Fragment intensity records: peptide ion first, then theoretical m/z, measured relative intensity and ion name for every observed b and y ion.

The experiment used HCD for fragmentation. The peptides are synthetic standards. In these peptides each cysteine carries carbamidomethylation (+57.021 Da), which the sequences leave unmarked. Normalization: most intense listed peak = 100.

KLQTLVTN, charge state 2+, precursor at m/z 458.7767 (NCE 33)
(133.0608, 100) "y1"
(234.1084, 55) "y2"
(584.3766, 33) "b5"
(683.4450, 26) "b6"
(471.2926, 12) "b4"
(242.1863, 10) "b2"
(370.2449, 9) "b3"
(784.4927, 6) "b7"
(333.1768, 2) "y3"

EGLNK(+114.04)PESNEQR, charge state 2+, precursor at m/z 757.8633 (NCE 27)
(859.3904, 100) "y7"
(656.3362, 16) "b5"
(608.2892, 8) "y9++"
(1101.5283, 8) "y8"
(551.2678, 7) "y8++"
(633.2951, 7) "y5"
(303.1775, 4) "y2"
(414.1983, 3) "b4"
(664.8313, 3) "y10++"
(762.3376, 3) "y6"
(1215.5713, 3) "y9"
(175.1190, 2) "y1"
(432.2201, 2) "y3"
(546.2631, 2) "y4"
(693.3420, 2) "y11++"
(187.0713, 1) "b2"
(300.1554, 1) "b3"

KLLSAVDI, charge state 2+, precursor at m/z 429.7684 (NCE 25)
(727.4349, 100) "b7"
(247.1288, 75) "y2"
(612.4079, 58) "b6"
(132.1019, 55) "y1"
(513.3395, 37) "b5"
(355.2704, 14) "b3"
(442.3024, 4) "b4"
(242.1863, 3) "b2"
(346.1973, 3) "y3"
(306.7076, 1) "b6++"
(364.2211, 1) "b7++"
(504.2664, 1) "y5"

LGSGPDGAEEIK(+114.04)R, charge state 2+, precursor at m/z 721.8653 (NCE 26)
(593.2966, 100) "y10++"
(564.7858, 99) "y9++"
(636.8126, 90) "y11++"
(916.4847, 73) "y7"
(665.3233, 62) "y12++"
(788.4261, 62) "y5"
(1128.5643, 38) "y9"
(175.1190, 27) "y1"
(527.2460, 23) "b6"
(530.3409, 22) "y3"
(659.3835, 21) "y4"
(859.4632, 17) "y6"
(417.2568, 16) "y2"
(315.1663, 15) "b4"
(1031.5116, 15) "y8"

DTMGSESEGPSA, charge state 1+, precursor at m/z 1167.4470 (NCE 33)
(274.1397, 100) "y3"
(331.1612, 76) "y4"
(217.0819, 41) "b2"
(405.1439, 38) "b4"
(547.2358, 23) "y6"
(492.1759, 21) "b5"
(621.2184, 18) "b6"
(348.1224, 10) "b3"
(708.2505, 10) "b7"
(177.0870, 9) "y2"
(460.2038, 9) "y5"
(894.3146, 8) "b9"
(837.2931, 7) "b8"

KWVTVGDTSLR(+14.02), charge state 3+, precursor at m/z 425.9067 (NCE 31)
(662.3468, 100) "y6"
(389.2507, 88) "y3"
(490.2984, 78) "y4"
(515.2977, 69) "b4"
(189.1346, 44) "y1"
(302.2187, 40) "y2"
(605.3253, 29) "y5"
(414.2500, 22) "b3"
(614.3661, 15) "b5"
(786.4145, 11) "b7"
(245.6528, 4) "y4++"
(158.0944, 3) "b2++"
(315.1815, 3) "b2"

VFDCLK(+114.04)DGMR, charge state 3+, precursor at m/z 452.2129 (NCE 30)
(478.2079, 100) "y4"
(363.1809, 72) "y3"
(720.3458, 70) "y5"
(833.4298, 47) "y6"
(175.1190, 33) "y1"
(497.2339, 30) "y7++"
(628.2816, 22) "y9++"
(993.4604, 20) "y7"
(554.7473, 19) "y8++"
(417.2185, 15) "y6++"
(1108.4874, 15) "y8"
(247.1441, 14) "b2"
(362.1711, 8) "b3"
(306.1594, 6) "y2"
(360.6765, 6) "y5++"
(522.2017, 5) "b4"